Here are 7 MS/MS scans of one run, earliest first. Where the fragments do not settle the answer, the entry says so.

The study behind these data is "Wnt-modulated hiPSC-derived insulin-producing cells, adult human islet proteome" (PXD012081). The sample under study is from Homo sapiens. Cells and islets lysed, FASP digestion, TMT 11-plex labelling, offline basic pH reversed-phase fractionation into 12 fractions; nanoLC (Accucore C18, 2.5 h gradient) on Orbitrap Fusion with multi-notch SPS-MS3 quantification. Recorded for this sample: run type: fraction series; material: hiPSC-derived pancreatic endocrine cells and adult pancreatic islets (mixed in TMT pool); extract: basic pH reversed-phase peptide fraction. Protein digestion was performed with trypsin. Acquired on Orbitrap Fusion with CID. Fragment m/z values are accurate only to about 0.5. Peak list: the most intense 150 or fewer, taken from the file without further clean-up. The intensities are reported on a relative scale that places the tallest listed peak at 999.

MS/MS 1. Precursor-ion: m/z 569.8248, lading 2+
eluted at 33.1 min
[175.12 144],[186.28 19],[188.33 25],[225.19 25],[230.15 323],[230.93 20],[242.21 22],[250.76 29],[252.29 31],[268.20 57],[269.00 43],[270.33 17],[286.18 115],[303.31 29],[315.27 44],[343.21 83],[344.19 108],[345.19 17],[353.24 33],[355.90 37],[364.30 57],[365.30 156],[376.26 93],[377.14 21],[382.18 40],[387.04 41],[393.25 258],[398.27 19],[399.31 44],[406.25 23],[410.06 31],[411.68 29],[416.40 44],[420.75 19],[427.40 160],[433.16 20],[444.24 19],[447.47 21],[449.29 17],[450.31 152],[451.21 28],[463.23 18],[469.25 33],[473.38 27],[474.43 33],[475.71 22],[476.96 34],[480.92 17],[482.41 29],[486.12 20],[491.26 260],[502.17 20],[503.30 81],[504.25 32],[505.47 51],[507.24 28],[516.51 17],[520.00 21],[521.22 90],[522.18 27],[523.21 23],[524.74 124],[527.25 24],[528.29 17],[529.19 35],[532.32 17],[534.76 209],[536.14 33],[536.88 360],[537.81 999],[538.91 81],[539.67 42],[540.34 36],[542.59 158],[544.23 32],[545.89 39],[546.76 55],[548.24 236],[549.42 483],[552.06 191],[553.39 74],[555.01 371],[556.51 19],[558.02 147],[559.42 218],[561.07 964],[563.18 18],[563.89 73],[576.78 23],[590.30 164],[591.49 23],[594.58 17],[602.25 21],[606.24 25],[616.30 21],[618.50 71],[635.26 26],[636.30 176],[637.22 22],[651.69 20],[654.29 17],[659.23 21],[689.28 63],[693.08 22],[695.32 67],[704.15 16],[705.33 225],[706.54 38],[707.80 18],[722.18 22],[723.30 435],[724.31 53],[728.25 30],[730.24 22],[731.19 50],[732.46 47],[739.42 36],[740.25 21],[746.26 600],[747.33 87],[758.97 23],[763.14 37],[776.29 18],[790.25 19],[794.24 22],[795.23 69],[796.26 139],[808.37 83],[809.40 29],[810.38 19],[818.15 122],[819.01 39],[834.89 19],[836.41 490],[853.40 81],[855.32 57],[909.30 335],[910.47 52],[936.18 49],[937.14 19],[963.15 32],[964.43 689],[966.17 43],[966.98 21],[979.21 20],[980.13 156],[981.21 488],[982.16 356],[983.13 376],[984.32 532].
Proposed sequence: [TMT6plex]-YGVSSLQR, probability 99%
Modifications: a TMT 6/10/11-plex tag on the N-terminus; Bonds covered: 7 of 7; From protein: BTB/POZ domain-containing protein 17 (BTBD17, A6NE02); Order not fixed by the main ion series: none
Peak annotations: 175.12 y_1, 286.18 y_2-NH3, 393.25 b_1, 450.31 b_2, 451.21 b_2 isotope, 503.30 y_4, 504.25 y_4 isotope, 521.22 a_3, 549.42 b_3, 561.07 parent-H2O 2+, 590.30 y_5, 591.49 y_5 isotope, 636.30 b_4, 637.22 b_4 isotope, 689.28 y_6, 705.33 b_5-H2O, 723.30 b_5, 724.31 b_5 isotope, 746.26 y_7, 747.33 y_7 isotope, 836.41 b_6, 964.43 b_7

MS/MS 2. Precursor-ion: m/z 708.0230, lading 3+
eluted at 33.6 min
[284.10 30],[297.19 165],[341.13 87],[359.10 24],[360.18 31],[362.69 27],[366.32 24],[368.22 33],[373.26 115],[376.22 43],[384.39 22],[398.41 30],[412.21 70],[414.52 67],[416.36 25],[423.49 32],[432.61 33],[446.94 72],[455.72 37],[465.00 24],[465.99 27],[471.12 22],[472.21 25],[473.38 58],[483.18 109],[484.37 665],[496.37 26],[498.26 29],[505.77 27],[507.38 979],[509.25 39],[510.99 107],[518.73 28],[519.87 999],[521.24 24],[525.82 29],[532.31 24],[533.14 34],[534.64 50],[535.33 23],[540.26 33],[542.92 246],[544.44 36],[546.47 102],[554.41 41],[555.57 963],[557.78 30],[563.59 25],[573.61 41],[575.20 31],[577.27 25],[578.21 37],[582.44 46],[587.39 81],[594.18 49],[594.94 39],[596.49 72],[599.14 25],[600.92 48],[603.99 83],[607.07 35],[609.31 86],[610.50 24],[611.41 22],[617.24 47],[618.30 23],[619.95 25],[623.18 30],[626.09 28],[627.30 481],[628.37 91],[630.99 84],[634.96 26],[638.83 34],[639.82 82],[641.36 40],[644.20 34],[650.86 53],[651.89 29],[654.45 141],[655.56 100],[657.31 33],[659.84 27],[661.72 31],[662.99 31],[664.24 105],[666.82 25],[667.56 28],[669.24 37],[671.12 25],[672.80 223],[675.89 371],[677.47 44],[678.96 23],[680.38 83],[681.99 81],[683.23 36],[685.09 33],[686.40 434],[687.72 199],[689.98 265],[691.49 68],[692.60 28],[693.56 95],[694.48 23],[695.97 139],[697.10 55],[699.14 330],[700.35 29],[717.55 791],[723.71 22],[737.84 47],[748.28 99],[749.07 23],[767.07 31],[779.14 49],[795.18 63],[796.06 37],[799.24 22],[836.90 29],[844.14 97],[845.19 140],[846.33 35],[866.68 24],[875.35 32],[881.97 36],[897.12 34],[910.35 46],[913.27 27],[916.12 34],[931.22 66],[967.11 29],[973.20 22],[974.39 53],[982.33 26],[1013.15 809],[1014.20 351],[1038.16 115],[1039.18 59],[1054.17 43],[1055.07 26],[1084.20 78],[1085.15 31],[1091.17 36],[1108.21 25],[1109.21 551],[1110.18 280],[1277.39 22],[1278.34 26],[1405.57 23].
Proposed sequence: [TMT6plex]-ASPAAPADGAAPAQPSC[Carbamidomethyl]PTR, probability 99%
Modifications: a TMT 6/10/11-plex tag on the N-terminus and carbamidomethylation on C17; Bonds covered: 11 of 19; From protein: Isoform 2 of Calmodulin-regulated spectrin-associated protein 3 (CAMSAP3, Q9P1Y5-2); Order not fixed by the main ion series: A1-A5, P6-A7, P15-S16, P18-R20
Peak annotations: 373.26 y_3, 484.37 b_9 2+, 507.38 y_9 2+, 519.87 b_10 2+, 533.14 y_4, 542.92 y_10 2+, 555.57 b_11 2+, 603.99 b_12 2+, 609.31 b_5-H2O, 610.50 b_5-H2O isotope, 627.30 b_5, 628.37 b_5 isotope, 639.82 b_13 2+, 664.24 y_13 2+, 748.28 y_15 2+, 845.19 y_7, 846.33 y_7 isotope, 910.35 b_8, 1013.15 y_9, 1014.20 y_9 isotope, 1038.16 b_10, 1039.18 b_10 isotope, 1109.21 b_11, 1110.18 b_11 isotope, 1405.57 b_14

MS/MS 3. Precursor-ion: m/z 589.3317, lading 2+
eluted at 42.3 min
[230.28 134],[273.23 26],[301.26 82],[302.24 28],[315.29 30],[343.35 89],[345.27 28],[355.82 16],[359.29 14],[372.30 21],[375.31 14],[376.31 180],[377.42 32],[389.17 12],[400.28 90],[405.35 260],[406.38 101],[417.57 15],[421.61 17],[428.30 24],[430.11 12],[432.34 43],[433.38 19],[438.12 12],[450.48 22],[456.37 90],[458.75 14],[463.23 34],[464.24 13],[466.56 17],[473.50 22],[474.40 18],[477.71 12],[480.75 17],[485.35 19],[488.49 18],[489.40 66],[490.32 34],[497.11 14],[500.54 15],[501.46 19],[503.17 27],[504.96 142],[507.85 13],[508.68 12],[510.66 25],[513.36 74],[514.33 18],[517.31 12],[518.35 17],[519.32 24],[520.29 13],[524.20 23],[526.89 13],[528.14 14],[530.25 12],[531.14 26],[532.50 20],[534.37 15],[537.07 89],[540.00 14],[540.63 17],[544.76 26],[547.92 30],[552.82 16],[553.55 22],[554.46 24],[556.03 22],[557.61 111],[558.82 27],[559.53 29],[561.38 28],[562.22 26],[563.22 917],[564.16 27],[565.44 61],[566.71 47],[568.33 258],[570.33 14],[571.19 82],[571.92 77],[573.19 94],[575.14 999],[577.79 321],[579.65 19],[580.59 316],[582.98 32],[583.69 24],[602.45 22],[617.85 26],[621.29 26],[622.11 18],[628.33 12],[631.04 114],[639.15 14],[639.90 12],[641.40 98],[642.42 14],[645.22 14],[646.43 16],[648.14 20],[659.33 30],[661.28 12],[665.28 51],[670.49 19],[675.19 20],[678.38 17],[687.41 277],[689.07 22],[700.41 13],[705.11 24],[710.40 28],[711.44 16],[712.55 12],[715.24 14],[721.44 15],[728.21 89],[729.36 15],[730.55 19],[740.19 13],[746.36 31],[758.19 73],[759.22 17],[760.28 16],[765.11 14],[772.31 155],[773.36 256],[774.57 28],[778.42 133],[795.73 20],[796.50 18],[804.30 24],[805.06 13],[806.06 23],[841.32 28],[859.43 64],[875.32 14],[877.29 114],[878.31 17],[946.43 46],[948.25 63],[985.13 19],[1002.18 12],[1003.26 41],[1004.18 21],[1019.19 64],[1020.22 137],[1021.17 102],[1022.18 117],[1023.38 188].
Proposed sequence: [TMT6plex]-AVLQSMSGR, probability 90%
Modifications: a TMT 6/10/11-plex tag on the N-terminus; Bonds covered: 6 of 8; Order not fixed by the main ion series: M6-S7, G8-R9
Peak annotations: 273.23 a_1, 301.26 b_1, 372.30 a_2, 400.28 b_2, 513.36 b_3, 514.33 b_3 isotope, 519.32 y_5-H2O, 537.07 y_5, 580.59 parent-H2O 2+, 641.40 b_4, 642.42 b_4 isotope, 665.28 y_6, 710.40 b_5-H2O, 728.21 b_5, 729.36 b_5 isotope, 778.42 y_7, 877.29 y_8, 878.31 y_8 isotope, 946.43 b_7

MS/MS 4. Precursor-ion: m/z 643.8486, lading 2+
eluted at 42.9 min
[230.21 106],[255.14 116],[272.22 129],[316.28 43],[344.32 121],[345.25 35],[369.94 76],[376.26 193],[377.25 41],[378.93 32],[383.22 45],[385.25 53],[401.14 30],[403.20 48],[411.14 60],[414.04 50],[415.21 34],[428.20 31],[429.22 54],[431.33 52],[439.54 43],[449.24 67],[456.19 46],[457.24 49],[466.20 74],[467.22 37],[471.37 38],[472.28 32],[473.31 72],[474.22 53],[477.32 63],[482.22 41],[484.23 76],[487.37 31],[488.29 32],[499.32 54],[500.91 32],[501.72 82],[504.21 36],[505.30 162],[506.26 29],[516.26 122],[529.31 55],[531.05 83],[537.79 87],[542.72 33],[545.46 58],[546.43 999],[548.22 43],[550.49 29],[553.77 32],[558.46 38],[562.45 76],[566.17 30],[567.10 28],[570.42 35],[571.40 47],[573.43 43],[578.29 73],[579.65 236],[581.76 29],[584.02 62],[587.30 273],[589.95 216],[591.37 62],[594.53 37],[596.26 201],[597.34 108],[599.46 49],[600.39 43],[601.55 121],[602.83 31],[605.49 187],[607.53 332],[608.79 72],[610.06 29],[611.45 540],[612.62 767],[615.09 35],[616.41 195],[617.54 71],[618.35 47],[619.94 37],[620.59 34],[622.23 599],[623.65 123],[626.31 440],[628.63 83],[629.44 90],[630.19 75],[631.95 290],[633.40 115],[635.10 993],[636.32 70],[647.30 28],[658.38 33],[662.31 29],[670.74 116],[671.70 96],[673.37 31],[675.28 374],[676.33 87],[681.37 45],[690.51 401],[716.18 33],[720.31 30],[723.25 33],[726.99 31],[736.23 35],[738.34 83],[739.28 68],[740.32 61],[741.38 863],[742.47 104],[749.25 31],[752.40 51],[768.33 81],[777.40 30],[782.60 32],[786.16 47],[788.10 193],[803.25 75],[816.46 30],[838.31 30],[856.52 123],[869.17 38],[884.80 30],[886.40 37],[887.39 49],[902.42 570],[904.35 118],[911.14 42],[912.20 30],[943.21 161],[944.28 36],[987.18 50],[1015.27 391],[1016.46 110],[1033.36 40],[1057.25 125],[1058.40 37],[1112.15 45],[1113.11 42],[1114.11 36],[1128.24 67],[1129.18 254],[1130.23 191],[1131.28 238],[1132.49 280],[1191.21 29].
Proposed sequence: [TMT6plex]-NSDEINIPR, probability 99%
Modifications: a TMT 6/10/11-plex tag on the N-terminus; Bonds covered: 7 of 8; From protein: Fanconi anemia group D2 protein (FANCD2, Q9BXW9); Order not fixed by the main ion series: P8-R9
Peak annotations: 255.14 y_2-NH3, 272.22 y_2, 316.28 a_1, 344.32 b_1, 385.25 y_3, 403.20 a_2, 431.33 b_2, 499.32 y_4, 529.31 b_3-NH3, 546.43 b_3, 612.62 y_5, 635.10 parent-H2O 2+, 675.28 b_4, 676.33 b_4 isotope, 741.38 y_6, 742.47 y_6 isotope, 856.52 y_7, 902.42 b_6, 943.21 y_8, 944.28 y_8 isotope, 1015.27 b_7, 1016.46 b_7 isotope

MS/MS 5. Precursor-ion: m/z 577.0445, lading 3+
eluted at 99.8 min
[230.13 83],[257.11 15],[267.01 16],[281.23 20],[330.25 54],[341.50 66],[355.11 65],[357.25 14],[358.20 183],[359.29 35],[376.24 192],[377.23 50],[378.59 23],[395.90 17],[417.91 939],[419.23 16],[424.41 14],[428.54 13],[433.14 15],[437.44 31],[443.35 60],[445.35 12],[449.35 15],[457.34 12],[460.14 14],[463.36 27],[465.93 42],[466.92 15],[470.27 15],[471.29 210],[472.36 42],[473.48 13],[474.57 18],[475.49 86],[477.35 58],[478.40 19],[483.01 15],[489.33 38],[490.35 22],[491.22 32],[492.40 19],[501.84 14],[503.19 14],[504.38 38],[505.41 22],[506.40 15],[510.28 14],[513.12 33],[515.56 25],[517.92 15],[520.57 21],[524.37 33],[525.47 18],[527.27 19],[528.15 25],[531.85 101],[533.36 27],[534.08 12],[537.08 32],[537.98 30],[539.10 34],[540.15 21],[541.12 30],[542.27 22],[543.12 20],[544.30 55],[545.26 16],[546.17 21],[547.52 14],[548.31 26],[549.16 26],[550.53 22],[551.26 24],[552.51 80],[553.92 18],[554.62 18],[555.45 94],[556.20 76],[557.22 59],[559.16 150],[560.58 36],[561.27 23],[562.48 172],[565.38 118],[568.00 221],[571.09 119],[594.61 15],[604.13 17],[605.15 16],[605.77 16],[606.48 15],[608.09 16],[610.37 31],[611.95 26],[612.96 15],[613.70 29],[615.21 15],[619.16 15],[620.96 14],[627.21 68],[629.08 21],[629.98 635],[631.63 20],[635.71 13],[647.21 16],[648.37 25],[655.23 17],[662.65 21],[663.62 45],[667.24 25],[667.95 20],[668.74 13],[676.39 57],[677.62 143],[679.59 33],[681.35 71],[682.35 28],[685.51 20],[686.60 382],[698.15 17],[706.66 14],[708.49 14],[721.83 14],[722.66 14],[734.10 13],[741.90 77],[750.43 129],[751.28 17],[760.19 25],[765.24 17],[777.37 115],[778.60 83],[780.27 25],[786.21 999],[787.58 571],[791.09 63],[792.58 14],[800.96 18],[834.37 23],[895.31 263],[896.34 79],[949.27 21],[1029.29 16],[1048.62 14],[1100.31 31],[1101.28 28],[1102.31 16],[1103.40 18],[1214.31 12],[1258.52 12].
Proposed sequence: [TMT6plex]-QLPVLDK[TMT6plex]TK[TMT6plex], probability 99%
Modifications: a TMT 6/10/11-plex tag on the N-terminus, a TMT 6/10/11-plex tag on K7 and a TMT 6/10/11-plex tag on K9; Bonds covered: 7 of 8; Order not fixed by the main ion series: P3-V4
Peak annotations: 330.25 a_1, 358.20 b_1, 376.24 y_1, 377.23 y_1 isotope, 417.91 y_3 2+, 443.35 a_2, 471.29 b_2, 472.36 b_2 isotope, 475.49 y_4 2+, 477.35 y_2, 478.40 y_2 isotope, 531.85 y_5 2+, 551.26 b_3-NH3, 571.09 parent-H2O 3+, 629.98 y_7 2+, 677.62 b_8 2+ or y_8-H2O 2+, 686.60 y_8 2+

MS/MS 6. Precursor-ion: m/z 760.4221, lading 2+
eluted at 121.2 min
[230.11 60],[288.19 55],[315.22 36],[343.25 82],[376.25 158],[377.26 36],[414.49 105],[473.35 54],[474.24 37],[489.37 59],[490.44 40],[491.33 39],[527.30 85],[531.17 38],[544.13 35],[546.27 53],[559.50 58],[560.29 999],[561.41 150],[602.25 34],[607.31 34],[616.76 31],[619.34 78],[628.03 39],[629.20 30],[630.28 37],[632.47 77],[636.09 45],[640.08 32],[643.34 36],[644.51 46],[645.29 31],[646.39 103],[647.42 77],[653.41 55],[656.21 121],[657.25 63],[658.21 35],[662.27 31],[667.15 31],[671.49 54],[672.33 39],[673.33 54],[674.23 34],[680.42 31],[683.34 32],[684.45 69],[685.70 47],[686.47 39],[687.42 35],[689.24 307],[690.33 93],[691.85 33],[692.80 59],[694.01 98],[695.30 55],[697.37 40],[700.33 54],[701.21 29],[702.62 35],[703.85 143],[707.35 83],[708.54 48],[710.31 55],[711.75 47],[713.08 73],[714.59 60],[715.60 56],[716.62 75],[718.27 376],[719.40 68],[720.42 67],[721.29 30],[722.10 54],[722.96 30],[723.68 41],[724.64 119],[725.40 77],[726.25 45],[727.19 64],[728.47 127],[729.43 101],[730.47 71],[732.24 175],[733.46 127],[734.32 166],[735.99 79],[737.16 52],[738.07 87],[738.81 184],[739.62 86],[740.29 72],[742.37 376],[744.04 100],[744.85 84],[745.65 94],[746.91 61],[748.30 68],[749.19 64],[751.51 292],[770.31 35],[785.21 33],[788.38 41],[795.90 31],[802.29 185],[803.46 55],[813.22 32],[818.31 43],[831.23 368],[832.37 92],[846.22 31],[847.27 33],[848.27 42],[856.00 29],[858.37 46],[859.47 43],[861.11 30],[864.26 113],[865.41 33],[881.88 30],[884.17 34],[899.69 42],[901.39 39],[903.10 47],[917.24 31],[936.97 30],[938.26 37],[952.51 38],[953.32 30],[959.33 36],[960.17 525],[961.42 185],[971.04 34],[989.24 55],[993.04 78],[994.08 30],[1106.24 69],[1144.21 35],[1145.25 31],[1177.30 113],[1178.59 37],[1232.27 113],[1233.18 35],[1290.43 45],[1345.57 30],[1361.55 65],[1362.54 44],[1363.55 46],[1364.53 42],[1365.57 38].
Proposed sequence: [TMT6plex]-LAIETTMNEIR, probability 75%
Peak annotations: 343.25 b_1, 527.30 b_3, 531.17 y_4, 656.21 b_4, 657.25 b_4 isotope, 751.51 parent-H2O 2+, 846.22 y_7-H2O, 858.37 b_6, 864.26 y_7, 865.41 y_7 isotope, 1177.30 y_10, 1232.27 b_9, 1233.18 b_9 isotope, 1345.57 b_10

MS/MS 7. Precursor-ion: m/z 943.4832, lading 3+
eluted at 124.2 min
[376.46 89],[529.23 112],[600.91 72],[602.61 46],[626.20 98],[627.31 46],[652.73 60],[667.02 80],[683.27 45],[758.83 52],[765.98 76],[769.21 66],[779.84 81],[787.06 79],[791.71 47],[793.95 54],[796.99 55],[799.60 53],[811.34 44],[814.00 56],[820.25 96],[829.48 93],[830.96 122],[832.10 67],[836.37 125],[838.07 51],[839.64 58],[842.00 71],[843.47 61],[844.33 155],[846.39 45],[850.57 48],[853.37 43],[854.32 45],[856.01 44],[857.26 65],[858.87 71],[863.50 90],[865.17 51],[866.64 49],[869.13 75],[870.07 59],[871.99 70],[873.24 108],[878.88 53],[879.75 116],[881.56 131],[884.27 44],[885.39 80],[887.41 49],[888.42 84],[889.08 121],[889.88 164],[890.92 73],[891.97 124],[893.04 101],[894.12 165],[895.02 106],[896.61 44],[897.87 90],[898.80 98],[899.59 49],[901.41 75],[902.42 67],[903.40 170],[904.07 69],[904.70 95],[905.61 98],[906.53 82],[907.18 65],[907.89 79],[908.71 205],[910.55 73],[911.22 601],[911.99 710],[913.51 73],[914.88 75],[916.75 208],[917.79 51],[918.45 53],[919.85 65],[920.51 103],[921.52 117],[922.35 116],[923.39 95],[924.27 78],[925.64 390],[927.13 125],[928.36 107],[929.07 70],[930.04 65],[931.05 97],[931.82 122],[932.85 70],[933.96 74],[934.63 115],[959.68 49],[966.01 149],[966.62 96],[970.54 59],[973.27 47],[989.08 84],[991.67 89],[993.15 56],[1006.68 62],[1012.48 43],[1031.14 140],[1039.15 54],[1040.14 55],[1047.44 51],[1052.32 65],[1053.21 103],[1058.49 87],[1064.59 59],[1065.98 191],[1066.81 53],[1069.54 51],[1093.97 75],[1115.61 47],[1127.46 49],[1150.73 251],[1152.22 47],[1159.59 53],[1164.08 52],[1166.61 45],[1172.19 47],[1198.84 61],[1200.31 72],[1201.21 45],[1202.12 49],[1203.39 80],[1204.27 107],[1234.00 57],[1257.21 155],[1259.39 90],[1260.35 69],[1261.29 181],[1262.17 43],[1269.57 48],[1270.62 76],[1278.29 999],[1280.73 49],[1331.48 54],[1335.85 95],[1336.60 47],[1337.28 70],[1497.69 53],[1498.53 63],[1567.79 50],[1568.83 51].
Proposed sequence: [TMT6plex]-SPDNSIK[TMT6plex]MPEEEDEAPVLDVR, probability 95%
Modifications: a TMT 6/10/11-plex tag on the N-terminus and a TMT 6/10/11-plex tag on K7; Bonds covered: 9 of 20; From protein: REST corepressor 1 (RCOR1, Q9UKL0); Order not fixed by the main ion series: S1-D3, N4-I6, K7-M8, P9-E10, E14-A15, P16-D19, V20-R21
Peak annotations: 529.23 b_3, 626.20 b_4-NH3, 627.31 b_4-NH3 isotope, 779.84 b_10 2+, 843.47 b_6, 844.33 b_11 2+, 881.56 y_8-NH3, 908.71 b_12 2+, 966.01 b_13 2+, 1065.98 b_15 2+, 1150.73 y_18 2+, 1278.29 b_19 2+, 1497.69 y_13